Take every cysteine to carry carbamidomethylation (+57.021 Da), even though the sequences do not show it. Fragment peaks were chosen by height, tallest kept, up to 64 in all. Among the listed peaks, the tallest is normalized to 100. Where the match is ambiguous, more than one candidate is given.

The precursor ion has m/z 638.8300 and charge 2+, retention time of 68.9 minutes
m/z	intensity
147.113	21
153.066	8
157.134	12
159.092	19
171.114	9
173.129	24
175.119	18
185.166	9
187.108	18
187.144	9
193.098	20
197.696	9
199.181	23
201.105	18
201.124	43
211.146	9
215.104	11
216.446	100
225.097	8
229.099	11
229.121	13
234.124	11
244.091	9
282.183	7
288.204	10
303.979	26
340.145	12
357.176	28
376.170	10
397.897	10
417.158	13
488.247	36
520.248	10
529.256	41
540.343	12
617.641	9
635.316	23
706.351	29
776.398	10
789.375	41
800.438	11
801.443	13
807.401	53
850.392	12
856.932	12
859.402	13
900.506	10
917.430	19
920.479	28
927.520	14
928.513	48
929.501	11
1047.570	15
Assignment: DIQLTAFPSER (0.99)
Elemental formula: C56H89N15O19; Theoretical neutral mass: 1275.6459 Da; Precursor neutral mass: 1275.645 Da
Interpreted peaks: 807.401 [y7]; 201.124 [a2]; 488.247 [y4]; 706.351 [y6]; 920.479 [y8]; 357.176 [b3]; 635.316 [y5]; 175.119 [y1]; 229.121 [b2]; 340.145 [b3-NH3]

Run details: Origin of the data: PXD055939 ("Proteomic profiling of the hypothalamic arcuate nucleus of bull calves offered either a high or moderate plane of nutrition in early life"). This one is from Bos taurus. Experimental condition: material: hypothalamic arcuate nucleus. Proteolysis: trypsin. Fragment spectra were generated by HCD and measured on Q Exactive HF.